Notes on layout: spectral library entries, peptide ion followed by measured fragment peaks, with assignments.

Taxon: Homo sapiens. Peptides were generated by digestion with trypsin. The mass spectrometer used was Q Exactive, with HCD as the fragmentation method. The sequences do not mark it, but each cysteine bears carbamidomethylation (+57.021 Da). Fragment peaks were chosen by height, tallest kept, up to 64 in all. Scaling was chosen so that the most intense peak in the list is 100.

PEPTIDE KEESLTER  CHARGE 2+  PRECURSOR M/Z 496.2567
Ion at 101.108, int. 8 [a1]
Ion at 102.055, int. 4 [imm(E)]
Ion at 110.072, int. 52
Ion at 112.087, int. 3 [imm(R-NH3)]
Ion at 120.081, int. 4
Ion at 129.102, int. 100
Ion at 130.086, int. 18
Ion at 136.076, int. 18
Ion at 147.113, int. 55
Ion at 158.092, int. 5 [y1-NH3]
Ion at 159.092, int. 3
Ion at 171.112, int. 4
Ion at 171.149, int. 37
Ion at 175.119, int. 32 [y1]
Ion at 187.087, int. 6
Ion at 191.082, int. 37
Ion at 195.087, int. 3
Ion at 195.112, int. 3
Ion at 199.109, int. 4
Ion at 199.144, int. 13
Ion at 204.134, int. 8
Ion at 213.123, int. 9
Ion at 218.150, int. 13
Ion at 219.113, int. 4
Ion at 222.123, int. 4
Ion at 234.145, int. 13
Ion at 239.114, int. 8
Ion at 240.134, int. 17 [b2-H2O]
Ion at 241.116, int. 9 [b2-NH3]
Ion at 248.160, int. 7
Ion at 251.120, int. 5
Ion at 251.149, int. 3
Ion at 258.145, int. 7 [b2]
Ion at 261.158, int. 4
Ion at 278.155, int. 6
Ion at 279.116, int. 6
Ion at 322.155, int. 42
Ion at 333.192, int. 30
Ion at 350.150, int. 36
Ion at 380.211, int. 8
Ion at 382.218, int. 6
Ion at 387.187, int. 3 [b3]
Ion at 405.208, int. 9 [y3]
Ion at 444.715, int. 5
Ion at 446.219, int. 4
Ion at 478.237, int. 5
Ion at 479.218, int. 6
Ion at 487.229, int. 27
Ion at 487.741, int. 45 [p-NH3^2+]
Ion at 518.293, int. 6 [y4]
Ion at 578.281, int. 6
Ion at 605.324, int. 25 [y5]
Ion at 624.307, int. 4
Ion at 716.362, int. 4 [y6-H2O]
Ion at 734.368, int. 59 [y6]
Ion at 736.364, int. 4
Ion at 753.354, int. 10
Ion at 791.375, int. 7
Ion at 794.353, int. 32
Ion at 845.396, int. 7 [y7-H2O]
Ion at 854.401, int. 17
Ion at 863.411, int. 78 [y7]
Ion at 873.389, int. 5
Ion at 893.417, int. 4
Conf.: confident, 99%

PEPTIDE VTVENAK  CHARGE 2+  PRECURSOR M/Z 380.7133
Ion at 101.071, int. 5
Ion at 101.108, int. 4 [imm(K)]
Ion at 102.055, int. 10 [imm(E)]
Ion at 110.072, int. 26
Ion at 112.087, int. 7
Ion at 120.081, int. 4
Ion at 126.128, int. 5
Ion at 127.125, int. 4
Ion at 128.107, int. 4
Ion at 128.135, int. 4
Ion at 129.066, int. 5
Ion at 129.102, int. 100 [y1-H2O]
Ion at 130.086, int. 44 [y1-NH3]
Ion at 130.134, int. 4
Ion at 136.076, int. 19
Ion at 140.071, int. 7
Ion at 141.102, int. 5
Ion at 143.118, int. 7
Ion at 147.113, int. 70 [y1]
Ion at 155.118, int. 6
Ion at 158.092, int. 8
Ion at 168.065, int. 5
Ion at 171.113, int. 5
Ion at 173.128, int. 13 [a2]
Ion at 175.119, int. 46
Ion at 183.113, int. 7 [b2-H2O]
Ion at 185.092, int. 7
Ion at 197.128, int. 11
Ion at 199.108, int. 4
Ion at 201.123, int. 9 [b2]
Ion at 203.102, int. 27
Ion at 207.113, int. 29
Ion at 218.150, int. 9 [y2]
Ion at 231.097, int. 10
Ion at 232.140, int. 7
Ion at 235.110, int. 6
Ion at 244.166, int. 5
Ion at 254.150, int. 5
Ion at 258.144, int. 4
Ion at 260.196, int. 12
Ion at 272.135, int. 4
Ion at 272.161, int. 4
Ion at 279.134, int. 10
Ion at 289.162, int. 7
Ion at 304.162, int. 5
Ion at 310.175, int. 6
Ion at 332.193, int. 4 [y3]
Ion at 359.268, int. 4
Ion at 371.237, int. 6
Ion at 371.709, int. 6 [p-H2O^2+]
Ion at 387.198, int. 12
Ion at 402.245, int. 10
Ion at 413.225, int. 5
Ion at 461.234, int. 5 [y4]
Ion at 499.258, int. 6
Ion at 513.275, int. 4
Ion at 526.309, int. 4
Ion at 531.287, int. 34
Ion at 559.381, int. 5
Ion at 560.300, int. 7 [y5]
Ion at 605.303, int. 4
Ion at 630.420, int. 10
Ion at 660.329, int. 8
Ion at 661.350, int. 9 [y6]
Conf.: confident, 99%

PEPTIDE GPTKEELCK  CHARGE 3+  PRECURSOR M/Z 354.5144
Ion at 102.055, int. 13 [imm(E)]
Ion at 110.072, int. 41
Ion at 112.087, int. 10
Ion at 113.071, int. 6
Ion at 115.087, int. 8
Ion at 116.071, int. 6
Ion at 120.081, int. 13
Ion at 126.128, int. 21
Ion at 127.050, int. 8
Ion at 127.087, int. 40 [a2]
Ion at 127.125, int. 14
Ion at 128.135, int. 11
Ion at 129.102, int. 100 [y1-H2O]
Ion at 129.131, int. 7
Ion at 130.086, int. 23 [y1-NH3]
Ion at 130.135, int. 8
Ion at 133.043, int. 10 [imm(C(cam))]
Ion at 136.076, int. 41
Ion at 143.081, int. 14
Ion at 147.113, int. 29 [y1]
Ion at 154.097, int. 5
Ion at 155.081, int. 15 [b2]
Ion at 158.092, int. 10
Ion at 159.113, int. 5
Ion at 171.113, int. 6
Ion at 172.072, int. 5
Ion at 175.119, int. 58
Ion at 183.113, int. 20
Ion at 191.085, int. 8
Ion at 195.112, int. 5
Ion at 201.124, int. 6
Ion at 212.139, int. 5
Ion at 215.139, int. 5
Ion at 225.121, int. 10
Ion at 230.149, int. 7
Ion at 230.171, int. 13
Ion at 240.134, int. 12
Ion at 243.133, int. 5
Ion at 248.181, int. 17
Ion at 249.160, int. 10
Ion at 304.162, int. 9
Ion at 307.143, int. 22 [y2]
Ion at 312.179, int. 8
Ion at 321.701, int. 15
Ion at 335.507, int. 16 [y8^3+]
Ion at 344.725, int. 5
Ion at 345.226, int. 6
Ion at 345.727, int. 20
Ion at 359.200, int. 7
Ion at 395.195, int. 5 [y6-NH3^2+]
Ion at 403.708, int. 8 [y6^2+]
Ion at 409.219, int. 9
Ion at 420.227, int. 10 [y3]
Ion at 433.204, int. 11
Ion at 449.236, int. 9
Ion at 454.231, int. 13 [y7^2+]
Ion at 492.223, int. 10
Ion at 508.286, int. 5
Ion at 546.287, int. 6
Ion at 548.300, int. 5
Ion at 552.356, int. 10
Ion at 554.351, int. 6
Ion at 660.303, int. 5 [y5-H2O]
Ion at 678.312, int. 18 [y5]
Conf.: confident, 99%